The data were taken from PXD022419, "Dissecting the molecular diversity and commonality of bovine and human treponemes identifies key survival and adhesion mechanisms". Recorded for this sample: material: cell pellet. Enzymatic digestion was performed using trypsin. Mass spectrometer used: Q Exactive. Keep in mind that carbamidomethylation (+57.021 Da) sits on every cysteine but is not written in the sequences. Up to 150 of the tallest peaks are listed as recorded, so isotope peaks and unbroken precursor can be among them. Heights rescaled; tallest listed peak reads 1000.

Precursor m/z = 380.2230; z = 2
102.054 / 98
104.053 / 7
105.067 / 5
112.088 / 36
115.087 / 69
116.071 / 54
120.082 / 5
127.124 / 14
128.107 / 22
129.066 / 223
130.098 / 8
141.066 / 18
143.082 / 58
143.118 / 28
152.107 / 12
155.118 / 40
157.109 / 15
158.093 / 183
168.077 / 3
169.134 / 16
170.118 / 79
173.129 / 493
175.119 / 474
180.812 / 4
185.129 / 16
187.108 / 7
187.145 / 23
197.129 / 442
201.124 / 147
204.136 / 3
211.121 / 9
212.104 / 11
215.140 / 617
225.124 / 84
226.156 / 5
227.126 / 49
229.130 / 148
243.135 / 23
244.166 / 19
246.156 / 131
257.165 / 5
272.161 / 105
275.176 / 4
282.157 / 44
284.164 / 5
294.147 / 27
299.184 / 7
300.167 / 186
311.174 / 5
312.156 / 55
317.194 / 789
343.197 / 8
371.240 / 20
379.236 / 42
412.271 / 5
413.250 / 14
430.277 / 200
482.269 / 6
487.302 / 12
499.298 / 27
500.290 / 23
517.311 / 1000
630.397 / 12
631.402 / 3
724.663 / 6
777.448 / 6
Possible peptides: {"EISIAAR": "high"}
PTMs: none; Elemental formula: C32H58N10O11; Monoisotopic mass: 758.4287 Da; Mass error: +3.7 ppm; Share of listed intensity explained: 79%; Backbone bonds with an ion: 6 of 6; Neutral mass: 758.431 Da; Residues whose order the peaks leave open: none
Explained peaks:
mz,ion
175.12,y1 +R
246.16,y2 +A
317.19,y3 +A
430.28,y4 +I
517.31,y5 +S
630.40,y6 +I
243.14,b2 +EI
157.11,y1-H2O
158.09,y1-NH3
229.13,y2-NH3
299.18,y3-H2O
300.17,y3-NH3
412.27,y4-H2O
413.25,y4-NH3
499.30,y5-H2O
225.12,b2-H2O
312.16,b3-H2O
102.05,a1
215.14,a2
115.09,internal AA-CO
143.08,internal AA
173.13,internal IS-CO
185.13,internal IA
201.12,internal IS
272.16,internal SIA
343.20,internal SIAA
112.09,imm. R-NH3
631.40,y6+i